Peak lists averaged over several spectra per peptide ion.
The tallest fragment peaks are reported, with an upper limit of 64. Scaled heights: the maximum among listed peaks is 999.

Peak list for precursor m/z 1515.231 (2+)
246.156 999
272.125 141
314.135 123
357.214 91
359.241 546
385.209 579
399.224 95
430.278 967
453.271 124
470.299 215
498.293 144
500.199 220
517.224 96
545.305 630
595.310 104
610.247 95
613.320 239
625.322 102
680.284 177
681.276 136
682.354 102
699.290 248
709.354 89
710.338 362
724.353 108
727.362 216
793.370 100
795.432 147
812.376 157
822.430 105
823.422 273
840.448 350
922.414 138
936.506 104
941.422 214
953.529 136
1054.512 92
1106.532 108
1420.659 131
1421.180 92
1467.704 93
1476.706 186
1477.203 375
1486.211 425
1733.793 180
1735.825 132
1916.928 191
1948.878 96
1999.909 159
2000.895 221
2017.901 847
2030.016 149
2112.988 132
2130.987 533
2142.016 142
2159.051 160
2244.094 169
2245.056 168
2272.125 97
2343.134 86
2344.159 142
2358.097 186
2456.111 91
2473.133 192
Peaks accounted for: 246.156 y2 +AR, 359.241 y3 +L, 430.278 y4 +A, 545.305 y5 +D, 385.209 b4, 498.293 b5 +I, 613.320 b6 +D, 727.362 b7 +N, 840.448 b8 +L, 953.529 b9 +L, 1421.180 y26-H2O++, 595.310 b6-H2O, 709.354 b7-H2O, 710.338 b7-NH3, 822.430 b8-H2O, 823.422 b8-NH3, 936.506 b9-NH3, 357.214 a4, 470.299 a5, 272.125 internal GVD, 314.135 internal PDT, 500.199 internal PDTGE
Top candidate: LGVDIDNLLCSQPDTGEQALEIC[Carbamidomethyl]DALAR
Posterior probability: 90%
Next best: none close
Modified residues: carbamidomethylation on C23
Elemental formula: C126H209N35O47S2
Theoretical neutral mass: 3028.4482 Da
Intensity explained: 47%
Backbone bonds with an ion: 10 of 27
Taxon: Escherichia coli
Residues whose order the peaks leave open: L1-D4, C10-C23, A27-R28

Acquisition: The analysed material came from Escherichia coli. The data were collected using HCD fragmentation.